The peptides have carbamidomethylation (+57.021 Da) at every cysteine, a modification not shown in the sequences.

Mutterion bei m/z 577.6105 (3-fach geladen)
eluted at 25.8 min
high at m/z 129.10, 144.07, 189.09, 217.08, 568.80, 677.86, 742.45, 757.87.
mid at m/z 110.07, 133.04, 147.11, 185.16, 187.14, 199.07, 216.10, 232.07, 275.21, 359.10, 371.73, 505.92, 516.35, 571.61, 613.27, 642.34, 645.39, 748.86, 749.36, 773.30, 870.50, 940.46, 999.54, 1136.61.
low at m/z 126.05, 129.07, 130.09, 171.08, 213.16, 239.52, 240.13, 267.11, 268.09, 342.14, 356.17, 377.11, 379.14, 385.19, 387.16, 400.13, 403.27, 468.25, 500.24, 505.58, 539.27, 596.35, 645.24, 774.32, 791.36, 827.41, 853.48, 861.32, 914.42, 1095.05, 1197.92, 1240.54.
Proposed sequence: DTCAFHEQPELQKK
Estimated probability: 99%
Other possibilities: none in contention
Molecular formula: C74H115N21O25S | Calculated mass: 1729.8094 Da | Observed mass: 1729.810 Da
Fragment annotation: 757.87 [y12(2+)], 189.09 [a2], 742.45 [y6], 677.86 [y11(2+)], 568.80 [y9(2+)], 129.10 [y1-18], 217.08 [b2], 133.04 [immonium C(cam)], 642.34 [y10(2+)], 571.61 [parent-18(3+)], 275.21 [y2], 999.54 [y8], 749.36 [y12-17(2+)], 371.73 [y6(2+)], 147.11 [y1], 110.07 [immonium H], 516.35 [y4], 1136.61 [y9], 645.39 [y5], 870.50 [y7], 359.10 [b3-18], 748.86 [y12-18(2+)], 199.07 [b2-18], 232.07 [CA internal], 377.11 [b3], 539.27 [y13(3+)], 130.09 [y1-17], 861.32 [b7], 403.27 [y3], 379.14 [CAF internal], 505.58 [y12(3+)], 267.11 [HE internal]

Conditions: Origin (species): Homo sapiens. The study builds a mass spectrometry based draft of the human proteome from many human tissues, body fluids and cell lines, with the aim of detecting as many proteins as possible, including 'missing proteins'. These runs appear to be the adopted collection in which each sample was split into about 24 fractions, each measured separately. Tandem mass spectra were obtained by HCD.